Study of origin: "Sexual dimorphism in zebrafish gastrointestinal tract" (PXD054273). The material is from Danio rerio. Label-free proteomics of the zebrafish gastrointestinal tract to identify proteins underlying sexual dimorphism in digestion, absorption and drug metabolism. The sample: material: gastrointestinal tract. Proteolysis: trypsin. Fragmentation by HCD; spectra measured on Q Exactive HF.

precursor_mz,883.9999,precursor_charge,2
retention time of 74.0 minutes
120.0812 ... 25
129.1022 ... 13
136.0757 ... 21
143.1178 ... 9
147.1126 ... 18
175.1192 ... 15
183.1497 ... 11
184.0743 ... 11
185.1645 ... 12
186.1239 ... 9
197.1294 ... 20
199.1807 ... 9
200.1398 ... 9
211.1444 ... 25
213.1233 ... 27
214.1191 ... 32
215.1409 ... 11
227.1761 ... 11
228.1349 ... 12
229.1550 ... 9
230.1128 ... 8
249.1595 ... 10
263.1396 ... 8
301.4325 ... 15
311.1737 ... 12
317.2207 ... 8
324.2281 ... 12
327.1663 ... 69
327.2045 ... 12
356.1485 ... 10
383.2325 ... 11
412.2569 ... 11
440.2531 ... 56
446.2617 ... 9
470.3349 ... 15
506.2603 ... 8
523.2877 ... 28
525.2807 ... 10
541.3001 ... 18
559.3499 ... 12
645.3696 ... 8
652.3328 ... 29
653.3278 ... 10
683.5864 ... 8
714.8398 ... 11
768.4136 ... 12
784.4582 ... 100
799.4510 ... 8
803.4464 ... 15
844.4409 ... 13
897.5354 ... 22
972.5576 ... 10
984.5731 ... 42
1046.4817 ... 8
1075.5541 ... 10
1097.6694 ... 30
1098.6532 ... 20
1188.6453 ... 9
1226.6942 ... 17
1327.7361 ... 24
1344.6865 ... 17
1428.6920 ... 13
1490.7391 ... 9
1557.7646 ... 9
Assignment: [Acetyl]-AVNLTELSLPQLEGLK
Match confidence: 99%
Mods: acetylation on the N-terminus; Precursor mass error: +1.5 ppm; Intensity explained: 61%; Cleavages seen: 12 of 15; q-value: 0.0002; Protein: Prefoldin subunit 5 (pfdn5, A9JT16); Location: 2-17; Taxon: Danio rerio; Neutral mass: 1765.985 Da; Stretches of unproven order: A1-V2, P10-Q11, G14-L15
Annotation: y1 at 147.1126; y3 at 317.2207; y4 at 446.2617; y5 at 559.3499; y7 at 784.4582; y8 at 897.5354; y9 at 984.5731; y10 at 1097.6694; y11 at 1226.6942; y12 at 1327.7361; b2 at 213.1233; b3 at 327.1663; b4 at 440.2531; b5 at 541.3001; y1-H2O at 129.1022; b5-H2O at 523.2877; b6-H2O at 652.3328; a4 at 412.2569; int. LP-CO at 183.1497; int. VN-CO at 186.1239; int. LT-H2O at 197.1294; int. NL-CO at 200.1398; int. LP at 211.1444; int. VN at 214.1191; int. LT at 215.1409; int. NL at 228.1349; int. VNL at 327.2045